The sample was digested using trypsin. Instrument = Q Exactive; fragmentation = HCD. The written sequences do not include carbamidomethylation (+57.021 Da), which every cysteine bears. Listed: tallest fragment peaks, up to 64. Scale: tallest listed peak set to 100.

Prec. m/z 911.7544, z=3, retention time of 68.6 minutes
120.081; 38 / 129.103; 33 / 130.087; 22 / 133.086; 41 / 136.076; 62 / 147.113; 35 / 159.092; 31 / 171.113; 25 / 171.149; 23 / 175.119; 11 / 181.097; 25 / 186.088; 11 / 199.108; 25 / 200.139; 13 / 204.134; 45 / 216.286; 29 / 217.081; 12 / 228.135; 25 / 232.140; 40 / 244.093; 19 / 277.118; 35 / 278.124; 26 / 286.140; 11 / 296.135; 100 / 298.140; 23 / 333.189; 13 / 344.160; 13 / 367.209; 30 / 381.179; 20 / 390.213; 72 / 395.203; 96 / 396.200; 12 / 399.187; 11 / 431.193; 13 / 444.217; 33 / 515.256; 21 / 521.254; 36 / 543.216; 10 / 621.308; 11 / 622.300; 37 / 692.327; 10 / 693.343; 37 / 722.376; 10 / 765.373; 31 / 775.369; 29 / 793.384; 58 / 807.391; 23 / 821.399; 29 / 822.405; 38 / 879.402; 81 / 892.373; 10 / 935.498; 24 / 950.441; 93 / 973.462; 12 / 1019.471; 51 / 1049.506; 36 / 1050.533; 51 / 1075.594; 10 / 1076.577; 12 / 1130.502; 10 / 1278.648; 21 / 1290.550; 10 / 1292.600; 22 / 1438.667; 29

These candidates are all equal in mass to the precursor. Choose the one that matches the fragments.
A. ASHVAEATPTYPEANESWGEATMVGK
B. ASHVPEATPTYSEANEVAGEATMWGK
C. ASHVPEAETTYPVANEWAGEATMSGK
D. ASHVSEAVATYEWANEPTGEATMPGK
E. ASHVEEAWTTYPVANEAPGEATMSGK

Option B, ASHVPEATPTYSEANEVAGEATMWGK.

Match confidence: high
Labelled peaks: y1 147.113, y2 204.134, y3 390.213, y4 521.254, y5 622.300, y6 693.343, y8 879.402, y9 950.441, y10 1049.506, y12 1292.600, b3 296.135, b4 395.203, b8 793.384, y1-H2O 129.103, y1-NH3 130.087, b3-H2O 278.124, b8-H2O 775.369, b10-H2O 973.462, a4 367.209, int(VA) 171.113, int(TP-H2O) 181.097, int(AN) 186.088, int(TP) 199.108, int(SE) 217.081, int(VAG) 228.135, int(NE) 244.093, int(PEA) 298.140, int(PEAT) 399.187, immonium Y 136.076, immonium W 159.092